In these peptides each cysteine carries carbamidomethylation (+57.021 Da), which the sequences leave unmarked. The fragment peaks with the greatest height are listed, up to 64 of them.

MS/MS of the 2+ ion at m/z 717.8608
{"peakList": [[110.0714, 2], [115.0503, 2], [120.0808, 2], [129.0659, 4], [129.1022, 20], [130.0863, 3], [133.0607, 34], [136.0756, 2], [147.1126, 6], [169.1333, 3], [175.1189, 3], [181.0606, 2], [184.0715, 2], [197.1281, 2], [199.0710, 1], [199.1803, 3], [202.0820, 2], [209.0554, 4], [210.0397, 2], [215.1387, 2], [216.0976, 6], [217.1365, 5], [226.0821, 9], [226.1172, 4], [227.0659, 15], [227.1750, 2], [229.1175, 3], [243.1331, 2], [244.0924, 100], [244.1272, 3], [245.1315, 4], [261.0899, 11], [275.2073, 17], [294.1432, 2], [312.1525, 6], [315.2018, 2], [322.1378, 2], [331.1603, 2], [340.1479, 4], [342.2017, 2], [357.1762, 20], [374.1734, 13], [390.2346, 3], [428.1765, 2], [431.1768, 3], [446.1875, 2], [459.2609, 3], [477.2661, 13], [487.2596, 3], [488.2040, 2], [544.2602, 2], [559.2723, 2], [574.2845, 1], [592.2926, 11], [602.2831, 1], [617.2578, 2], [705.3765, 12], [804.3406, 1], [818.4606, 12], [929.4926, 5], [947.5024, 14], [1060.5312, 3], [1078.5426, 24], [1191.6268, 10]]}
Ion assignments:
* 147.11 = y1+ +K
* 275.21 = y2+ +K
* 390.23 = y3+ +D
* 477.27 = y4+ +S
* 592.29 = y5+ +D
* 705.38 = y6+ +I
* 818.46 = y7+ +I
* 947.50 = y8+ +E
* 1078.54 = y9+ +M
* 1191.63 = y10+ +I
* 244.09 = b2+ +DQ
* 357.18 = b3+ +I
* 617.26 = b5+ +ME
* 129.10 = y1-H2O+
* 130.09 = y1-NH3+
* 574.28 = y5-H2O+
* 929.49 = y8-H2O+
* 1060.53 = y9-H2O+
* 226.08 = b2-H2O+
* 227.07 = b2-NH3+
* 340.15 = b3-NH3+
* 216.10 = a2+
* 199.18 = int II-CO
* 215.14 = int EI-CO
* 217.14 = int IM-CO
* 227.18 = int II
* 229.12 = int ID
* 243.13 = int EI
* 244.13 = int DK
* 245.13 = int IM
* 261.09 = int ME
* 331.16 = int SDK
* 342.20 = int IID
* 374.17 = int IME
* 431.18 = int IDSD
* 446.19 = int DSDK
* 487.26 = int IMEI
Best hit: DQIMEIIDSDKK
Confidence in the match: 0.99
Modifications: none | Chemical formula: C60H103N15O23S | Calculated monoisotopic mass: 1433.7072 Da

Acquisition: Organisms in this study: Spodoptera frugiperda and Trichoplusia ni. Cleavage enzyme: trypsin. Peaks come from MaxQuant's processed lists, in which most multiply charged fragments are given as 1+.